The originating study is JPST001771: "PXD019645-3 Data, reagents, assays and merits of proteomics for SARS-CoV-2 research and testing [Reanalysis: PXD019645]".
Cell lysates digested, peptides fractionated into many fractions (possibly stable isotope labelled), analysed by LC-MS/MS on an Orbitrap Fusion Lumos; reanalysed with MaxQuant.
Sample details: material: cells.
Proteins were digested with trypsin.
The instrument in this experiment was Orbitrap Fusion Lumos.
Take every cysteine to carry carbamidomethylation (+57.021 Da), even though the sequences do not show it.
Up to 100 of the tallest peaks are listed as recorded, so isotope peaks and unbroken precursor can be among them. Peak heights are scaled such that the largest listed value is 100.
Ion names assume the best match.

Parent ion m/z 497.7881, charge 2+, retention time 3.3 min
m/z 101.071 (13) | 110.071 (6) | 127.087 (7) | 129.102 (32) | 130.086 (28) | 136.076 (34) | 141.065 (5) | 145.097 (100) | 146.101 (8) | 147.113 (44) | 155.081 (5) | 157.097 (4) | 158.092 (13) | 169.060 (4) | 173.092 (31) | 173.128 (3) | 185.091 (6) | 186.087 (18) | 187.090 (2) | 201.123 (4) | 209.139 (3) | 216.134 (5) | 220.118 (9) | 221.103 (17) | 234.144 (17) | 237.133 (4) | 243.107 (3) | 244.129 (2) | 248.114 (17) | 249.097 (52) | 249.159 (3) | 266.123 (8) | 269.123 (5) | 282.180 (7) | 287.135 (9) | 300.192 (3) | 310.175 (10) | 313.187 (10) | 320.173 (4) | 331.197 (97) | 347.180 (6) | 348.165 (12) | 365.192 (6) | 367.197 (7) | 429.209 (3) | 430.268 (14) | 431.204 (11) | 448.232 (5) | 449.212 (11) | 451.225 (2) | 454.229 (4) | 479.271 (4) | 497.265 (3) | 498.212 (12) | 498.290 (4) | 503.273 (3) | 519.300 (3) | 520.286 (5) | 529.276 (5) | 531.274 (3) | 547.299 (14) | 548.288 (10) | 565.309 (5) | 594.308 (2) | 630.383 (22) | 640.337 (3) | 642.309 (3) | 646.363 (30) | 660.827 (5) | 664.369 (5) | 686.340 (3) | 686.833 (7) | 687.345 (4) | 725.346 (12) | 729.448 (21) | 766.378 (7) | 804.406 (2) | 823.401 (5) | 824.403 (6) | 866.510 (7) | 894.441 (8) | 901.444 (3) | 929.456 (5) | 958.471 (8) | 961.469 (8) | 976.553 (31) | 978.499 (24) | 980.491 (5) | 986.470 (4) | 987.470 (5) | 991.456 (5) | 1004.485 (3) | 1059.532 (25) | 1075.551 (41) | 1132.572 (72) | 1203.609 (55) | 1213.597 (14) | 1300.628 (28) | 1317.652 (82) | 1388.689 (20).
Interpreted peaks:
147.113	y1+ +K
234.144	y2+ +S
331.197	y3+ +P
430.268	y4+ +V
630.383	y6+ +TV
729.448	y7+ +V
866.510	y8+ +H
266.123	b2+ +QH
365.192	b3+ +V
565.309	b5+ +TV
129.102	y1-H2O+
130.086	y1-NH3+
216.134	y2-H2O+
313.187	y3-H2O+
248.114	b2-H2O+
249.097	b2-NH3+
347.180	b3-H2O+
348.165	b3-NH3+
448.232	b4-H2O+
449.212	b4-NH3+
547.299	b5-H2O+
646.363	b6-H2O+
101.071	a1+
282.180	int. VTV-H2O
300.192	int. VTV
110.071	immonium H
Ranking:
  QHVTVVPSK (prob. 99%)
Elemental formula: C44H75N13O13
Precursor error: +0.9 ppm
Matched intensity: 35%
Bond coverage: 7 of 8
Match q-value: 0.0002
Measured neutral mass: 993.562 Da